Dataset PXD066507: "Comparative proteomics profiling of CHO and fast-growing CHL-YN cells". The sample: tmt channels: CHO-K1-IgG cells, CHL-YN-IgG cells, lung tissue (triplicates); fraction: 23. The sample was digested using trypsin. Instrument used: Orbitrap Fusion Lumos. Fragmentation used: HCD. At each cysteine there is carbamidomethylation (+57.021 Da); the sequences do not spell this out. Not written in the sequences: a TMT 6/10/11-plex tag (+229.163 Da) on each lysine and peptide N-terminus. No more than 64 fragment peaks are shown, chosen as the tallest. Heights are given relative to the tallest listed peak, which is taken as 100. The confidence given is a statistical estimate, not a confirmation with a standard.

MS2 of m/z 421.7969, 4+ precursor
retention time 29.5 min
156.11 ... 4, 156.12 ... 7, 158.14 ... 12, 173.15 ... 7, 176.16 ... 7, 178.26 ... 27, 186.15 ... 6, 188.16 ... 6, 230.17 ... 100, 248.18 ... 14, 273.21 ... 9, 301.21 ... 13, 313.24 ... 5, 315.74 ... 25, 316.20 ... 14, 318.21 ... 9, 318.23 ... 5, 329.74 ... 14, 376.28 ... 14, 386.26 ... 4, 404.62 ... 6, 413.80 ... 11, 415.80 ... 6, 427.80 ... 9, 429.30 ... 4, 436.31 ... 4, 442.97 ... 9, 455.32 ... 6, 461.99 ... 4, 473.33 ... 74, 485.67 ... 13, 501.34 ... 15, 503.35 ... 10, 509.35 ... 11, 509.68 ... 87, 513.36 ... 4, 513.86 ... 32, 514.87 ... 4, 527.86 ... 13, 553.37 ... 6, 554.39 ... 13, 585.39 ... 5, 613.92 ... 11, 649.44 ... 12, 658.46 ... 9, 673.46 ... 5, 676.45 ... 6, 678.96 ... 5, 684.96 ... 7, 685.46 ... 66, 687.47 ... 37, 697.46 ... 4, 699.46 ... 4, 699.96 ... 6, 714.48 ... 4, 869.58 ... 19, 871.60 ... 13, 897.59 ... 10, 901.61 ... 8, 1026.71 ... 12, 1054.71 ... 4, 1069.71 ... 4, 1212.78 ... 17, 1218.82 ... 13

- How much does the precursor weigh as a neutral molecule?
  By the relation M = (m/z − 1.00728) × 4, M is 1683.158 Da.

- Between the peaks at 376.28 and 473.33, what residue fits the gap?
  It works out to 97.05, which fits proline (P) (residue mass 97.05).

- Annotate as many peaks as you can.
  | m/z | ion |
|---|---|
| 376.28 | y1 |
| 473.33 | y2 |
| 415.80 | y3²⁺ |
| 1026.71 | y5 |
| 513.86 | y5²⁺ |
| 461.99 | y6³⁺ |
| 301.21 | b1 |
| 658.46 | b2 |
| 329.74 | b2²⁺ |
| 427.80 | b4²⁺ |
| 404.62 | b5³⁺ |
| 455.32 | y2-H2O |
| 273.21 | a1 |
| 554.39 | int. KPV |
| 230.17 | intact tag |

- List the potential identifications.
  AKPVKPK 99%

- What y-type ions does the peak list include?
  y1, y2, y3, y5 and y6.

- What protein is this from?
  Histone H1.0 (LOC100764795, A0A9J7G886), residues 181 to 187 (not unique: other genes encoding it, 1).

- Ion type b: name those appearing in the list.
  b1, b2, b4 and b5.

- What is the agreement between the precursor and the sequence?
  From the calculated m/z, 421.7968, an error of +0.2 ppm follows.